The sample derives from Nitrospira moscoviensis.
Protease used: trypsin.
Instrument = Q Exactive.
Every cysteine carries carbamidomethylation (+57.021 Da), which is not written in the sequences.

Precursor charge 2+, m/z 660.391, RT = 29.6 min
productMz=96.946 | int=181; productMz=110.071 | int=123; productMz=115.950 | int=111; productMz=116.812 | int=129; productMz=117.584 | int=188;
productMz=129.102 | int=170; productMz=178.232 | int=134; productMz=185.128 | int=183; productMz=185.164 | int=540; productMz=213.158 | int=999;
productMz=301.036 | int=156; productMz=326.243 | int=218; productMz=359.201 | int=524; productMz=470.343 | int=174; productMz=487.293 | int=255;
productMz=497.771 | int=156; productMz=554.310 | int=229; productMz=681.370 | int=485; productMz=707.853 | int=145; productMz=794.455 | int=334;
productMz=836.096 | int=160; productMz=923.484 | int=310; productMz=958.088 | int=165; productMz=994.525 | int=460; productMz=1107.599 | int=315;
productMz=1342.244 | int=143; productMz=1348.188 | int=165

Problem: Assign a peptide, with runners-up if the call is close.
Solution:
#1 VLLAELGHKPSR [99%]

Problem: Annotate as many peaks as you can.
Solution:
ion	m/z
imm. H	110.071
internal LA	185.128
a2	185.164
b2	213.158
b3	326.243
y3	359.201
y4	487.293
y9^2	497.771
y10^2	554.310
y6	681.370
y7	794.455
y8	923.484
y9	994.525
y10	1107.599

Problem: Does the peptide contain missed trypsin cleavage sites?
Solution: Count: 0.

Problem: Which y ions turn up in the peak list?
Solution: y3, y4, y6, y7, y8, y9 and y10.